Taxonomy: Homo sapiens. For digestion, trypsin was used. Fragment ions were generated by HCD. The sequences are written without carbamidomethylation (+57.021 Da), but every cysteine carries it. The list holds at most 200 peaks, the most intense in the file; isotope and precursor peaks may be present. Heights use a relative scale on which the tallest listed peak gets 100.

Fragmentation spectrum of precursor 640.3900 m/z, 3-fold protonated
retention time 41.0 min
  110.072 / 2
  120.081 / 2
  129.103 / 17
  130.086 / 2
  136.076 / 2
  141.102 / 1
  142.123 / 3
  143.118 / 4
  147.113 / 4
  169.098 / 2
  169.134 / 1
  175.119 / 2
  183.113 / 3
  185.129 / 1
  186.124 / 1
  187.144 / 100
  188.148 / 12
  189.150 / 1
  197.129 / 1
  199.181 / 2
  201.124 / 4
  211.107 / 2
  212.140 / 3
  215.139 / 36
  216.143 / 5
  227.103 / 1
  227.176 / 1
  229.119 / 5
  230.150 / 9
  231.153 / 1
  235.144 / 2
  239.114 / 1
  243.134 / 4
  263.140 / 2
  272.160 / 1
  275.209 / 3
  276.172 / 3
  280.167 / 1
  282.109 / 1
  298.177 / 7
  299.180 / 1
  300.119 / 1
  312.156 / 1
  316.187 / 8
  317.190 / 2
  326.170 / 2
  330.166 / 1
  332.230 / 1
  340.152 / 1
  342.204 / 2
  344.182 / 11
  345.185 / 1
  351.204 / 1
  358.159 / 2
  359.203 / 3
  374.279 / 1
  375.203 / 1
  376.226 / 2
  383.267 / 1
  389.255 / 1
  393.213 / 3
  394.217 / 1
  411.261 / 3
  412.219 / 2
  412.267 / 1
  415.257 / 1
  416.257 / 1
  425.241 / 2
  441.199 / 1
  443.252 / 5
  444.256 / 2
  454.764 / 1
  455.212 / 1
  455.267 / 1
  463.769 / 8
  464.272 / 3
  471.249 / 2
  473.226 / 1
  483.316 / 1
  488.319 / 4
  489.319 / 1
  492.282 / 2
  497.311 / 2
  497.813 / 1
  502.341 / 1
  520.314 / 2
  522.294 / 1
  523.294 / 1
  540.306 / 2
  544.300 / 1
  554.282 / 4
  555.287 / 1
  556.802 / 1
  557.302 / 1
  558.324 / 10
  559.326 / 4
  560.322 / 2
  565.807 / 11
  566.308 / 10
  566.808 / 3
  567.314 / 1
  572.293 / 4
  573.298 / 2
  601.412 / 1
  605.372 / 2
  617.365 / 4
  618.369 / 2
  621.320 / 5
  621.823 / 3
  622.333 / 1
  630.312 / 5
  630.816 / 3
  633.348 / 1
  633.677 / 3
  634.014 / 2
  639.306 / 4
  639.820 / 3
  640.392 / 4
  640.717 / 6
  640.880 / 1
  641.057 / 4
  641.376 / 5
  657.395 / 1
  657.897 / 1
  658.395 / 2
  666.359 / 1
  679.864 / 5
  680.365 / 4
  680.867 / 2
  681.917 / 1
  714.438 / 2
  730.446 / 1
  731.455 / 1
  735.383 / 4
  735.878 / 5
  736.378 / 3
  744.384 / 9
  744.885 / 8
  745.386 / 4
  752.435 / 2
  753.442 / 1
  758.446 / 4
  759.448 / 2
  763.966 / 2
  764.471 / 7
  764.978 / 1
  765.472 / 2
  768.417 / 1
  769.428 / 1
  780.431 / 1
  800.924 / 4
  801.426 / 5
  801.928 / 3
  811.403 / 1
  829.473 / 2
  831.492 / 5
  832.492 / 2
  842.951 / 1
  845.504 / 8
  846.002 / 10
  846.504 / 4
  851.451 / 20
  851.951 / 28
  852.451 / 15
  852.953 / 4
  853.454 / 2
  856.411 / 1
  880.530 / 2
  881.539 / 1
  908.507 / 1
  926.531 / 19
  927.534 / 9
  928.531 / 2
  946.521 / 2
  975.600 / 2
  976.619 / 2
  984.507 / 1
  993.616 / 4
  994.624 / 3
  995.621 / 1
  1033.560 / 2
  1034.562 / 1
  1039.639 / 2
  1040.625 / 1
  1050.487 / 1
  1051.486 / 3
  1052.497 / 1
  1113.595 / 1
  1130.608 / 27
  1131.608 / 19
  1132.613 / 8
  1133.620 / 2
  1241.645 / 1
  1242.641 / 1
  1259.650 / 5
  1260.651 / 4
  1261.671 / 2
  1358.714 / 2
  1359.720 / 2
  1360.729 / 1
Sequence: TKYVIFKIPATVPEGKK
Probability: 0.90
Mods: none
Formula: C92H151N21O23
Calculated mass: 1918.1292 Da
Explained intensity: 21%
Species: Homo sapiens
Neutral mass: 1918.148 Da
Residues whose order the peaks leave open: T1-K2, P13-E14
Explained peaks: 120.081: imm. F | 129.103: y1-H2O | 130.086: y1-NH3 | 136.076: imm. Y | 147.113: y1 | 212.140: b2-H2O | 230.150: b2 | 231.153: b2 isotope | 275.209: y2 | 332.230: y3 | 375.203: b3-H2O | 393.213: b3 | 394.217: b3 isotope | 454.764: y9-H2O++ | 455.267: y9-H2O++ isotope | 463.769: y9++ | 464.272: y9++ isotope | 492.282: b4 | 497.311: b8++ | 497.813: b8++ isotope | 520.314: y10++ | 558.324: y5 | 559.326: y5 isotope | 605.372: b5 | 657.395: y6 | 714.438: y13++ | 752.435: b6 | 753.442: b6 isotope | 758.446: y7 | 759.448: y7 isotope | 763.966: y14++ | 829.473: y8 | 845.504: y15++ | 846.002: y15++ isotope | 846.504: y15++ 2nd isotope | 880.530: b7 | 881.539: b7 isotope | 926.531: y9 | 927.534: y9 isotope | 928.531: y9 2nd isotope | 975.600: b8-H2O | 993.616: b8 | 994.624: b8 isotope | 995.621: b8 2nd isotope